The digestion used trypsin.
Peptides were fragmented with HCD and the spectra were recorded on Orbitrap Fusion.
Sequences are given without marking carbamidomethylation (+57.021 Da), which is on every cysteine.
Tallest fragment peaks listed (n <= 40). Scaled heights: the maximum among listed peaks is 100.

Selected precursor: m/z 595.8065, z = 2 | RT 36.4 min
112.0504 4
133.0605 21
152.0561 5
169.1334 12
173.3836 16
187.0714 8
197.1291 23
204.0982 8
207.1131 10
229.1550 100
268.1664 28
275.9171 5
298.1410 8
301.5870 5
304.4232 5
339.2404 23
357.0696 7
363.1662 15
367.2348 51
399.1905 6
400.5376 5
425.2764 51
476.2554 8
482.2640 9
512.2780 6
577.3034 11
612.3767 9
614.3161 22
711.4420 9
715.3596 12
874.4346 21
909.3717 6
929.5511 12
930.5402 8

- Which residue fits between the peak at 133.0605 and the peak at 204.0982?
  It works out to 71.0377, which fits alanine (A) (residue mass 71.0371).

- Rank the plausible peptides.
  {"SFQITPAELAN": "confident, 99%"}

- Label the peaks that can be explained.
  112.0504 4 ?
133.0605 21 y1
152.0561 5 ?
169.1334 12 ?
173.3836 16 ?
187.0714 8 y2-NH3
197.1291 23 ?
204.0982 8 y2
207.1131 10 a2
229.1550 100 ?
268.1664 28 ?
275.9171 5 ?
298.1410 8 internal-PAE
301.5870 5 ?
304.4232 5 ?
339.2404 23 ?
357.0696 7 ?
363.1662 15 b3
367.2348 51 ?
399.1905 6 internal-TPAE
400.5376 5 ?
425.2764 51 ?
476.2554 8 b4
482.2640 9 internal-PAELA
512.2780 6 ?
577.3034 11 b5
612.3767 9 ?
614.3161 22 y6
711.4420 9 ?
715.3596 12 y7
874.4346 21 b8
909.3717 6 ?
929.5511 12 ?
930.5402 8 ?

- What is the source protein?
  Putative glutamine synthetase 2 (glnA2, A0A0D8FVH3), residues 39 to 49.

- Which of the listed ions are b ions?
  b3, b4, b5 and b8.